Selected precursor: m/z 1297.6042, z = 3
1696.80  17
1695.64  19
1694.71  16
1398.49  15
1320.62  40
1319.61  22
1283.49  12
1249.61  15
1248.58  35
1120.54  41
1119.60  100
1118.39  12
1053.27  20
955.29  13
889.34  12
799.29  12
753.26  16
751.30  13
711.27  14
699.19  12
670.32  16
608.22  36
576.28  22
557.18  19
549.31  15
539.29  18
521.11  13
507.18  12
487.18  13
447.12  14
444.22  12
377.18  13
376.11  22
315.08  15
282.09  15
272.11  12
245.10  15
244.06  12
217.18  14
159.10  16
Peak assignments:
mz,ion
507.18,y4
608.22,y5 +T
1119.60,y10
1248.58,y11 +E
1319.61,y12 +A
1694.71,y15 +PFM
315.08,b3 +SIN
444.22,b4 +E
1283.49,b11
1398.49,b12 +D
1053.27,b9-H2O
799.29,y14++ or b14++
159.10,imm W
1120.54,y10 iso1
1249.61,y11 iso1
1695.64,y15 iso1
Candidate sequences:
1. SINESDM(ox)M(ox)MVLDPTTAWIEPFMAEPTLSITC(cam)SIK, doubtful, 35%
2. SINESDM(ox)MM(ox)VLDPTTAWIEPFMAEPTLSITC(cam)SIK, doubtful, 30%
3. SINESDMM(ox)M(ox)VLDPTTAWIEPFMAEPTLSITC(cam)SIK, doubtful, 25%
Localization is not certain.
Species: Trichodesmium erythraeum

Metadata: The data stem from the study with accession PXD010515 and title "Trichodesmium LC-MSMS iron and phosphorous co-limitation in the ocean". The sample analysed here came from Trichodesmium erythraeum IMS101. Conditions of this sample: strain: IMS101. Proteins were cut into peptides with trypsin. MS used: Orbitrap Fusion. Expect fragment mass errors of up to 0.5 m/z.